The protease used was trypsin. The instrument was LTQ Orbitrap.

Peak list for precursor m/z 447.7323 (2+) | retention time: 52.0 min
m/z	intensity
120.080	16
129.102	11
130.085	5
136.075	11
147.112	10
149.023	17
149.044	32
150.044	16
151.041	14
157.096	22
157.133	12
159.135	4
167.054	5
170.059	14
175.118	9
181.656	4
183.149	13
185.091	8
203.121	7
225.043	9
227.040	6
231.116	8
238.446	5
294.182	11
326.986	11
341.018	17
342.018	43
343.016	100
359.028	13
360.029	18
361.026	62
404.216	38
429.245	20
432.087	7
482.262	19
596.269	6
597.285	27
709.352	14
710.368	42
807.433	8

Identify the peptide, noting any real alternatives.
SPLDTSFK
Conf.: almost certain, 99%

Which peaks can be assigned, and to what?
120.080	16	imm F
129.102	11	y_1-H2O
130.085	5	y_1-NH3
136.075	11	unassigned
147.112	10	y_1
149.023	17	unassigned
149.044	32	unassigned
150.044	16	unassigned
151.041	14	unassigned
157.096	22	a_2
157.133	12	unassigned
159.135	4	unassigned
167.054	5	unassigned
170.059	14	unassigned
175.118	9	unassigned
181.656	4	unassigned
183.149	13	unassigned
185.091	8	b_2
203.121	7	unassigned
225.043	9	unassigned
227.040	6	unassigned
231.116	8	unassigned
238.446	5	unassigned
294.182	11	y_2
326.986	11	unassigned
341.018	17	unassigned
342.018	43	unassigned
343.016	100	unassigned
359.028	13	unassigned
360.029	18	unassigned
361.026	62	unassigned
404.216	38	y_7++
429.245	20	unassigned
432.087	7	unassigned
482.262	19	y_4
596.269	6	unassigned
597.285	27	y_5
709.352	14	unassigned
710.368	42	y_6
807.433	8	y_7

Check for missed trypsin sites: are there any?
It has none.